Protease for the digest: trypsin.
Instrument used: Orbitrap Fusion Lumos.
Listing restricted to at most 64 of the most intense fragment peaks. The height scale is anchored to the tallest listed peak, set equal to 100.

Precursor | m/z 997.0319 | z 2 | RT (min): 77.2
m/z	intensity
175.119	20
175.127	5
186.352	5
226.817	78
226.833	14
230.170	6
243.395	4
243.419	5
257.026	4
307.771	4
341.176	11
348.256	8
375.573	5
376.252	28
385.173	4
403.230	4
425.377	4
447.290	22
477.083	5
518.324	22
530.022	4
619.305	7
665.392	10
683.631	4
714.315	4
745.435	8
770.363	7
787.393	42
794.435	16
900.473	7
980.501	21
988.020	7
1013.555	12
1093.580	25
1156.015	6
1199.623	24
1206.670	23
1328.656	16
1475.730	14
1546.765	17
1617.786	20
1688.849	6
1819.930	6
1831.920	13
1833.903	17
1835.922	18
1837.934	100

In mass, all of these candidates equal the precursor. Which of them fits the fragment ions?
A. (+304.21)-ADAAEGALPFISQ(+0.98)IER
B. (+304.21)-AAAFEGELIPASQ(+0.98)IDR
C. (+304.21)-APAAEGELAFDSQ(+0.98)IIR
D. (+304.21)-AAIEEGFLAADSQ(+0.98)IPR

B, i.e. (+304.21)-AAAFEGELIPASQ(+0.98)IDR.

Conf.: 0.98
What each peak is:
175.12: y1
348.26: a1
376.25: b1
385.17: internal PASQ(+0.98)
403.23: y3
447.29: b2
518.32: b3
619.31: y5
665.39: b4
770.36: y7-NH3
787.39: y7
794.44: b5
900.47: y8
980.50: b7
988.02: parent-H2O^2
1013.56: y9
1093.58: b8
1199.62: y11
1206.67: b9
1328.66: y12
1475.73: y13
1546.77: y14
1617.79: y15